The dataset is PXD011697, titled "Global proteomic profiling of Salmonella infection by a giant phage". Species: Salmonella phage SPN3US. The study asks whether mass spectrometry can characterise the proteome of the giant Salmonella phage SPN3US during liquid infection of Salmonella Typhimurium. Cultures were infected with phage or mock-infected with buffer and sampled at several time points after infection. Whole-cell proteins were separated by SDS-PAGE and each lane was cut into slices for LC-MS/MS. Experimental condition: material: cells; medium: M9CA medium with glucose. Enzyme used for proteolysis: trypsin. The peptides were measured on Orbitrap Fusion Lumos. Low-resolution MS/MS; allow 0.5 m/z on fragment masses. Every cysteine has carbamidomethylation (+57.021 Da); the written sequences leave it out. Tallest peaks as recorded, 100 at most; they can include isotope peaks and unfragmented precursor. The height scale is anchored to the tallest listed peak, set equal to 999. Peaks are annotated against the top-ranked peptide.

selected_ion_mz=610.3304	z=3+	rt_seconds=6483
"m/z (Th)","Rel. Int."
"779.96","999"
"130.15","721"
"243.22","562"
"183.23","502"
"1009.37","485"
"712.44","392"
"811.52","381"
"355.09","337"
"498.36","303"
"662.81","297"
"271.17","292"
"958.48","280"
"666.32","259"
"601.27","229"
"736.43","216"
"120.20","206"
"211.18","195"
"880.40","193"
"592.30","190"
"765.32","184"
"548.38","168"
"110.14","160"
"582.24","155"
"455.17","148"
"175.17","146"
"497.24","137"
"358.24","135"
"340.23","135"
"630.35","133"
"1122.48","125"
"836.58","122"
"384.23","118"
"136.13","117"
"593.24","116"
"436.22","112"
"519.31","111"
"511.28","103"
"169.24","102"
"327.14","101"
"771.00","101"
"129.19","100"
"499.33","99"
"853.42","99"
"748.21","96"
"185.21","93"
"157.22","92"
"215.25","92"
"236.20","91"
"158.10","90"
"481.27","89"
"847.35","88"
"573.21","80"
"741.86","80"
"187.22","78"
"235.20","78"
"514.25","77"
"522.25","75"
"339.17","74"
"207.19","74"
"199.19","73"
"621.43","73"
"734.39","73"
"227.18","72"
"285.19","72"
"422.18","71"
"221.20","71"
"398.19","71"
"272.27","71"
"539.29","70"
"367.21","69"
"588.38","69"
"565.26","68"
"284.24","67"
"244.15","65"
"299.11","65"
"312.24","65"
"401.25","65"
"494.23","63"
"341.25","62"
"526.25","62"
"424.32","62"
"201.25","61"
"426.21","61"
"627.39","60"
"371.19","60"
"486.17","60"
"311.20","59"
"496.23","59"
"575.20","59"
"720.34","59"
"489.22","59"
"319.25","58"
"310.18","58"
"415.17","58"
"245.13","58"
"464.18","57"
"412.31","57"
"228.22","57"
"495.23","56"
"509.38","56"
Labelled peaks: 175.17 [y1 +R] | 401.25 [y3 +LL] | 498.36 [y4 +P] | 712.44 [y6 +TL] | 811.52 [y7 +V] | 958.48 [y8 +F] | 548.38 [y9²⁺ +H] | 662.81 [y12²⁺ +GGD] | 736.43 [y13²⁺ +F] | 779.96 [y14²⁺ +S] | 836.58 [y15²⁺ +L] | 271.17 [b2 +(+26)-ML] | 358.24 [b3 +S] | 734.39 [b7] | 436.22 [b8²⁺ +H] | 666.32 [b12²⁺] | 384.23 [y3-NH3] | 481.27 [y4-NH3] | 340.23 [b3-H2O] | 130.15 [a1] | 243.22 [a2] | 110.14 [immonium H] | 120.20 [immonium F] | 499.33 [y4 isotope]
Putative peptide: (+26)-MLSFGGDHFVTLPLLR [85%]; alternatively anything else [15%]
Calculated monoisotopic mass: 1827.9706 Da; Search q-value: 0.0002; Order taken from the database: G5-D7, T11-L12